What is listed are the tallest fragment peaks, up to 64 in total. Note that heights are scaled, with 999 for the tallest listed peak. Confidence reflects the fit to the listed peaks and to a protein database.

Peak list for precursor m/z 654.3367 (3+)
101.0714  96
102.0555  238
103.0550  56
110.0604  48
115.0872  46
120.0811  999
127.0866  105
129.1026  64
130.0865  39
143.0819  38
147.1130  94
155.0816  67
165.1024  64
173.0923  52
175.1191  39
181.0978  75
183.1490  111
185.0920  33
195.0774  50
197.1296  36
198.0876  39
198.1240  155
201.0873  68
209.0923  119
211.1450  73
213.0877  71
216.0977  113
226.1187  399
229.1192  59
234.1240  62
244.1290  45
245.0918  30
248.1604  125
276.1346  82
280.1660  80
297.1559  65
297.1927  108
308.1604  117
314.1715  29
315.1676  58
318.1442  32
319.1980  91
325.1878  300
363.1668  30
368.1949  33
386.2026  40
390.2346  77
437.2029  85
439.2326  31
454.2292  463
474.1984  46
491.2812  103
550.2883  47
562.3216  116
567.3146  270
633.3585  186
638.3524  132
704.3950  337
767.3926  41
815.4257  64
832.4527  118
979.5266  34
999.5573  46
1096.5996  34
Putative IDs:
* [Delta:H(2)C(2)]-QAVEIAETNFQAAATAATK - good, 90%
Mods: an acetaldehyde adduct on the N-terminus | Intensity explained: 83% | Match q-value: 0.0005 | Protein: Phasin (phaP1, Q0KBV4) | Protein's organism: Cupriavidus necator | Measured neutral mass: 1959.988 Da
Fragment assignments: Imm-Q = 101.0714; Imm-E = 102.0555; int AA-CO = 115.0872; Imm-F = 120.0811; a1 = 127.0866; y1-H2O = 129.1026; y1-NH3 = 130.0865; int AA = 143.0819; y1 = 147.1130; b1 = 155.0816; int AT = 173.0923; int TN-H2O = 198.0876; a2 = 198.1240; int AE = 201.0873; b2-NH3 = 209.0923; int TN = 216.0977; b2 = 226.1187; int VE = 229.1192; int AAT = 244.1290; y2 = 248.1604; int FQ = 276.1346; a3 = 297.1927; b3-NH3 = 308.1604; int EIA = 314.1715; int AAAT = 315.1676; y3 = 319.1980; b3 = 325.1878; int TNF = 363.1668; y4 = 390.2346; b4-NH3 = 437.2029; b4 = 454.2292; y5 = 491.2812; b5-NH3 = 550.2883; y6 = 562.3216; b5 = 567.3146; y7 = 633.3585; b6 = 638.3524; y8 = 704.3950; b7 = 767.3926; y9-NH3 = 815.4257; y9 = 832.4527; y10 = 979.5266

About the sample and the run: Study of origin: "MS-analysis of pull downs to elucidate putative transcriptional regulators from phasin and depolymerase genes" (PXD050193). The sample was sourced from Cupriavidus necator H16. Sample details: strain: Re2058/pCB113 (derived from H16); material: promoter pull-down eluate from crude protein extract; medium: mineral salts medium with canola oil and urea; treatment: promoter DNA pull-down. Enzyme used for proteolysis: trypsin. MS/MS acquired on Q Exactive HF. The peak lists were processed by MaxQuant, which moves fragments of known charge to their 1+ m/z.